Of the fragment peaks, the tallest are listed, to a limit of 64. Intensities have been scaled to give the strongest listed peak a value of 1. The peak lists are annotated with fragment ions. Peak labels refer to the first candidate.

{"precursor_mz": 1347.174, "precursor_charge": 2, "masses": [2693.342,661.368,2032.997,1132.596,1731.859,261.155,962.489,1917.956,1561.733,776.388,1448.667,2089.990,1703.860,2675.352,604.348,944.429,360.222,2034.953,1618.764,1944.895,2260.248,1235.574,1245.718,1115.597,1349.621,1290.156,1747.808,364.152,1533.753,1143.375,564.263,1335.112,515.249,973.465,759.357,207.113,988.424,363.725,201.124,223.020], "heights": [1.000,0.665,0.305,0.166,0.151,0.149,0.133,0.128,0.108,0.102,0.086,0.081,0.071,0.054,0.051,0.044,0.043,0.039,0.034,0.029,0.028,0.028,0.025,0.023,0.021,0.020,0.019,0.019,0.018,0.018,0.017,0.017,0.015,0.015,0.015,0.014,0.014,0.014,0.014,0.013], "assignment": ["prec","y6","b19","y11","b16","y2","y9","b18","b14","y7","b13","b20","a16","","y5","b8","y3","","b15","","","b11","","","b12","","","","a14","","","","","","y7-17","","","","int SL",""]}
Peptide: DSLDELRDYGANVLGISVDGPFVNK
Confidence: firm, 99%
Could also be: none
Modified residues: none | Calculated monoisotopic mass: 2692.3344 Da | Share of listed intensity explained: 90% | Protein: Alkyl hydroperoxide reductase (NVIE_013750, A0A060HG58) | Location: 69-93 | Organism: Nitrososphaera viennensis | Precursor neutral mass: 2692.333 Da

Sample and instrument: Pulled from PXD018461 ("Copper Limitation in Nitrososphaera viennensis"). Organism: Nitrososphaera viennensis EN76. Biomass filtered, bead-beating lysis, TRIzol protein extraction, methanol/acetone wash, in-solution Lys-C/trypsin digestion, desalting; 0.5 µg peptides on EASY-Spray C18, label-free DDA HCD on Q Exactive Plus. The sample: strain: EN76; material: cells; treatment: copper limitation (TETA chelator); time: 13 days; extract: TRIzol protein extract. Proteins were cut into peptides with trypsin. Acquired on Q Exactive Plus. Fragment peaks have been charge-reduced to 1+ wherever their charge could be determined.